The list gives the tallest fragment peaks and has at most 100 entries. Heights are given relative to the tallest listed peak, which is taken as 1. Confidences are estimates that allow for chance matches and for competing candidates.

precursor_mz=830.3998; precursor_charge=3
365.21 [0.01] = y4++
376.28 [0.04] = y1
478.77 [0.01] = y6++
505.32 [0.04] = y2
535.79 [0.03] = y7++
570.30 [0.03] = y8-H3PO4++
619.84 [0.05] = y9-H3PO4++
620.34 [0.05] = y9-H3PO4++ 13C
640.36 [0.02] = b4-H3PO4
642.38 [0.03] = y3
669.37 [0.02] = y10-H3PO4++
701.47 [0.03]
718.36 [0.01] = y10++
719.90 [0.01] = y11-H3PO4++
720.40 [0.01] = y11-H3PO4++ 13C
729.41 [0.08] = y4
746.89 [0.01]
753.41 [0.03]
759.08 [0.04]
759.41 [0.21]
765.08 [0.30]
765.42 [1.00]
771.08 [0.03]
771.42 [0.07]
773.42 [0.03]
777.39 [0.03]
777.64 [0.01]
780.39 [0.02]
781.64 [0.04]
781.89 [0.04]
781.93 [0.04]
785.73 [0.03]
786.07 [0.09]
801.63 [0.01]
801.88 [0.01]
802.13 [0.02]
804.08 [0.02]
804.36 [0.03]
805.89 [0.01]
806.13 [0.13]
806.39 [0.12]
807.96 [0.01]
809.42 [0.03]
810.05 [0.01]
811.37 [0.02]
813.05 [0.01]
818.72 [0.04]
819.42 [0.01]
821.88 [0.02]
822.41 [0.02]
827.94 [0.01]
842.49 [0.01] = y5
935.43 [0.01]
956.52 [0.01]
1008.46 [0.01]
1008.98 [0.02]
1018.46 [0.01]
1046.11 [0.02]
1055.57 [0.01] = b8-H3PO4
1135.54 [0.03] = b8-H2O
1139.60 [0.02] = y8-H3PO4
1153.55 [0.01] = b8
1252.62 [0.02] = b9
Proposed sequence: [+229.1629]-INNS[+79.9663]NTTVVS[+79.9663]NNISHEK[+229.1629], 0.80; alternatively [+229.1629]-INNSNT[+79.9663]TVVS[+79.9663]NNISHEK[+229.1629], 0.15
The fragments leave the site open.
Species: Plasmodium falciparum
Measured neutral mass: 2488.178 Da

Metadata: Sample origin: Plasmodium falciparum 3D7. Sample conditions: strain: 3D7 DiCre PP7-HA:loxP; material: schizonts (saponin-lysed parasite pellet); medium: RPMI 1640 with Albumax II in human erythrocytes; extract: SMOAC phosphopeptide enrichment, basic reversed-phase fractionation; tmt channels: vehicle (DMSO) vs rapamycin-induced PP7 disruption, 5 each; fraction: fraction 4. Protein cleavage by trypsin. How were the spectra acquired? On Orbitrap Eclipse, using CID.